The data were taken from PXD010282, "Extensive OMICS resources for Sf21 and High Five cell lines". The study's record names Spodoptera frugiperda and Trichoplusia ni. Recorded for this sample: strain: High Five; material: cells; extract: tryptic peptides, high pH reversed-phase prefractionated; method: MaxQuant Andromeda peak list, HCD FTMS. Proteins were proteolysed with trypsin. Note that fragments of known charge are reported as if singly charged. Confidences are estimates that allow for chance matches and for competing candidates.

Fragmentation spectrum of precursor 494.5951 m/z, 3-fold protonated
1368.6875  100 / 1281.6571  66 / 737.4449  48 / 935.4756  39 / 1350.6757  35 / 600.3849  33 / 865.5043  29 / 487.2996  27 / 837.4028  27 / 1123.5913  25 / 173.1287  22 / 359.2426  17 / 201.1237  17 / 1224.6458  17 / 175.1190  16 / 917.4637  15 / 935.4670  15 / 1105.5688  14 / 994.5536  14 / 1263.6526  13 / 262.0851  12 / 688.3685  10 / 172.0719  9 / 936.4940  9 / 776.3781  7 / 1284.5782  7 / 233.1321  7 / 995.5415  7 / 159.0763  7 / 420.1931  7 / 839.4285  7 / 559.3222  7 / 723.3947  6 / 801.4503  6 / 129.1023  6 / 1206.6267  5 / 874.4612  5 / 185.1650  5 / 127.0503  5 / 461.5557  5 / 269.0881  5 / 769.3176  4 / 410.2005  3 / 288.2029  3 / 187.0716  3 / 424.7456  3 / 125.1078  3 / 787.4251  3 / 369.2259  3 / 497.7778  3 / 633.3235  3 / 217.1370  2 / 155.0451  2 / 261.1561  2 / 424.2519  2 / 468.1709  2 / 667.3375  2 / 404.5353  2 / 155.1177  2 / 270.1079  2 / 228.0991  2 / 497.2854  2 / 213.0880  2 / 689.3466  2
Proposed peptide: LSGTEEQHLQAIR
ID confidence: secure
Molecular formula: C62H104N20O22 | Intensity explained: 65% | Cleavages seen: 12 of 12 | From protein: TATA element modulatory factor (LOC113498367, A0A7E5W0R4) | Protein positions: 945-957 | Stretches of unproven order: none
What each peak is:
159.0763	int. GT
173.1287	a2
175.1190	y1
201.1237	b2
288.2029	y2
359.2426	y3
369.2259	y6++
424.7456	y7-NH3++
487.2996	y4
497.7778	y8++
600.3849	y5
737.4449	y6
865.5043	y7
994.5536	y8
1105.5688	y9-H2O
1123.5913	y9
1206.6267	y10-H2O
1224.6458	y10
1263.6526	y11-H2O
1281.6571	y11
1350.6757	y12-H2O
1368.6875	y12